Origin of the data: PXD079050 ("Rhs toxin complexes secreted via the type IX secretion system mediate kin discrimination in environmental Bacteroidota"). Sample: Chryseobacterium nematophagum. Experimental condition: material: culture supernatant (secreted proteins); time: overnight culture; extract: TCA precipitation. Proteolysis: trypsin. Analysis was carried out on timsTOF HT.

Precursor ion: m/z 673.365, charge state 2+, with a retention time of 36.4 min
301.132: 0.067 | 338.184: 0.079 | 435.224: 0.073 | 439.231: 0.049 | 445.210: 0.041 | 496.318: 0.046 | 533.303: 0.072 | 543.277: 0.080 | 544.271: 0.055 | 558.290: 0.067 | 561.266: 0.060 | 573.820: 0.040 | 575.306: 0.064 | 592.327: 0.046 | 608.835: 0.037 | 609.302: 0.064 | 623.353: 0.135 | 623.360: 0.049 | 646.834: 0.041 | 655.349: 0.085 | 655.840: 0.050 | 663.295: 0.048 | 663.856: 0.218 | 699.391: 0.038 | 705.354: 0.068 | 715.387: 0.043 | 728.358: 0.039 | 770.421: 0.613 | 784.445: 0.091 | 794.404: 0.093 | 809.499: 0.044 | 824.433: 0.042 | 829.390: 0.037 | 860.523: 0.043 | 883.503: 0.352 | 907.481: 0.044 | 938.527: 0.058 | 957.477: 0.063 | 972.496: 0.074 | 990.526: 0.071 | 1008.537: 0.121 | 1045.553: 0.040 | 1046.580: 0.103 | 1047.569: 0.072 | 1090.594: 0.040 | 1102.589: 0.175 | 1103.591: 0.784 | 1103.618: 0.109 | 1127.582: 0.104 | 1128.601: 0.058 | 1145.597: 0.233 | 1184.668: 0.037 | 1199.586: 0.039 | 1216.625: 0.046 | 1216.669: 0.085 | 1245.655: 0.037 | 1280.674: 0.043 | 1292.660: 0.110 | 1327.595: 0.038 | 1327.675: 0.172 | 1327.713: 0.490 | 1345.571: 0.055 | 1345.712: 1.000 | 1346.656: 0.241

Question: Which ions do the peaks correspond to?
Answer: 445.210 b(4)-H2O, 558.290 b(5)-H2O, 608.835 y(10) 2+, 623.353 y(5), 705.354 b(6)-H2O, 770.421 y(6), 883.503 y(7), 1046.580 y(8), 1103.591 y(9), 1216.669 y(10), 1345.712 precursor

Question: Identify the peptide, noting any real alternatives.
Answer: EIGYLFGQYKK
Confidence: very strong

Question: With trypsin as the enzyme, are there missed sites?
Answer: 1 in total, after K10.